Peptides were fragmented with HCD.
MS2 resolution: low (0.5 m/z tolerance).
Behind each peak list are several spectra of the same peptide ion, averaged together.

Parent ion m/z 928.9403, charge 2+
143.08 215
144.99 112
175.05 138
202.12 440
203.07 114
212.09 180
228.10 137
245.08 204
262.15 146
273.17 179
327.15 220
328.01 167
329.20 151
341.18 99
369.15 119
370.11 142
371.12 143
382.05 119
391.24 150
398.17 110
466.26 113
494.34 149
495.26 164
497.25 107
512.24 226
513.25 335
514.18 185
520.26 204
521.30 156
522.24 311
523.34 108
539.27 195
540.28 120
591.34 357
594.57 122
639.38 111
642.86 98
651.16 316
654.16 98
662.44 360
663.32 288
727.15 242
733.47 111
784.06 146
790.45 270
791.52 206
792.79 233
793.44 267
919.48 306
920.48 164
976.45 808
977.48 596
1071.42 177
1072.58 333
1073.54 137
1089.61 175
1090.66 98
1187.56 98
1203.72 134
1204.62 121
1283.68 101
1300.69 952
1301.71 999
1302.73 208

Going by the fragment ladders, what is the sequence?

The uncharged mass of the precursor at m/z 928.9403 (2+) is 1855.866 Da.

y ladder as read from the C-terminus, with water plus a proton (19.018) as the base:
y1 175.05: +156.03 = R
y2 262.15: +87.10 = S
y3 391.24: +129.09 = E
y4 520.26: +129.02 = E
y5 591.34: +71.08 = A
y6 662.44: +71.10 = A
y7 790.45: +128.01 = K/Q
y8 919.48: +129.03 = E
y9 976.45: +56.97 = G
y10 1089.61: +113.16 = L/I
y11 1203.72: +114.11 = N
y12 1300.69: +96.97 = P
MH+ exceeds the last y ion by 556.18, corresponding to an unread stretch

From a start of one proton (1.007), the b ions read from the N-terminal end:
b? 228.10: +227.09 = possibly A + R, or K/Q + V, or L/I + N
b? 329.20: +101.10 = T

Across the two ladders, b 329.20 to the complement of y 1300.69: 227.99 = possibly D + L/I, or E + V, or M + P, or N + N

Sequence with mass gaps: <gap 227.09>T<gap 227.99>PNLGE(K/Q)AAEESR. Any L could be I.

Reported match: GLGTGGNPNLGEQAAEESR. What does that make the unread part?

227.09 Da is GLG, whose residues add up to 227.127.
227.99 Da is GGN, whose residues add up to 228.086.
The whole peptide comes to 1855.866 Da, against 1855.866 measured.

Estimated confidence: 99%
Fragment ions:
y1: 175.05
y2: 262.15
y3: 391.24
y4: 520.26
y5: 591.34
y6: 662.44
y7: 790.45
y8: 919.48
y9: 976.45
y10: 1089.61
y11: 1203.72
y12: 1300.69
y12(2+): 651.16
b3: 228.10
b4: 329.20
y10-17: 1072.58
y12-17: 1283.68
b7-18: 539.27
a2: 143.08
y9 M+1: 977.48
y10-17 M+1: 1073.54
y10 M+1: 1090.66
y11 M+1: 1204.62